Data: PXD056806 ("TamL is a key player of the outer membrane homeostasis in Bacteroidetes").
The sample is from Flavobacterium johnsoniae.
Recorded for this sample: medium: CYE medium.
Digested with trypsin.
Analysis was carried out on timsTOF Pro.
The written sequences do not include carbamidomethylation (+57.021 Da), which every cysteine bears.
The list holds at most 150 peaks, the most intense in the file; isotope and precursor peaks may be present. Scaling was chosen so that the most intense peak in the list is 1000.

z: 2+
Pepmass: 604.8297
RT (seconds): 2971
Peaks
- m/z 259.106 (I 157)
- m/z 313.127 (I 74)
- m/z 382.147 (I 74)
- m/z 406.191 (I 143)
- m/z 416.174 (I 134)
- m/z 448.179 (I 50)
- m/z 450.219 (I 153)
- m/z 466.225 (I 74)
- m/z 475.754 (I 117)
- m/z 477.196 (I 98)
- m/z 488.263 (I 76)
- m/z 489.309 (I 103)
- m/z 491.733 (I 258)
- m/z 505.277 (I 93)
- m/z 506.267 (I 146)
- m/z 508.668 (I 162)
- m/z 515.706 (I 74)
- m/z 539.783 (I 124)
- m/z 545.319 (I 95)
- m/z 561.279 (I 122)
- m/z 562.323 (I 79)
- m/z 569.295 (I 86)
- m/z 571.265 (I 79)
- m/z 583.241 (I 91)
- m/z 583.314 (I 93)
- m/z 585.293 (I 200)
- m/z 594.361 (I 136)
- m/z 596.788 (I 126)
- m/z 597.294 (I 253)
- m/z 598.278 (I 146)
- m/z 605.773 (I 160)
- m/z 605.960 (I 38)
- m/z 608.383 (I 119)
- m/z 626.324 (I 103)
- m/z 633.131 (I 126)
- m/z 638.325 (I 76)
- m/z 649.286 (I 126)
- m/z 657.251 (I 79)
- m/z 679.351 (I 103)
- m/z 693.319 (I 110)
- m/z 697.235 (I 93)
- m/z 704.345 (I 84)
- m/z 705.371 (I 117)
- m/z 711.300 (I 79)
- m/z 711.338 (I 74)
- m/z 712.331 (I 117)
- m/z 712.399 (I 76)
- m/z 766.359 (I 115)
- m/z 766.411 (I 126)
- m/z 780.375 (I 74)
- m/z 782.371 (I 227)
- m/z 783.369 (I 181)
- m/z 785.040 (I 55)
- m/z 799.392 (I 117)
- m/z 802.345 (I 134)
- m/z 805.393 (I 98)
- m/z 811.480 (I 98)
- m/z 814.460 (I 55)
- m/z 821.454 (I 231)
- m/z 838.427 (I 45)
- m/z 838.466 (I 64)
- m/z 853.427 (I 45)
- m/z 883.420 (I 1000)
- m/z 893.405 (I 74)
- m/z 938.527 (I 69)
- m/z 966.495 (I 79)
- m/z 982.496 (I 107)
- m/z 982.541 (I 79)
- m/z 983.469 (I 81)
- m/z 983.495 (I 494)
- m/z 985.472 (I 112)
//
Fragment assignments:
mz,ion
450.219,y4
597.294,y5 +F
711.338,y6 +N
782.371,y7 +A
883.420,y8 +T
982.496,y9 +V
693.319,y6-H2O
539.783,y10-NH3++
594.361,b6-H2O
783.369,y7 iso1
Top hit: LIVTANFSSEK
Conf.: moderate
Also possible: IIVTANFSSEK - very low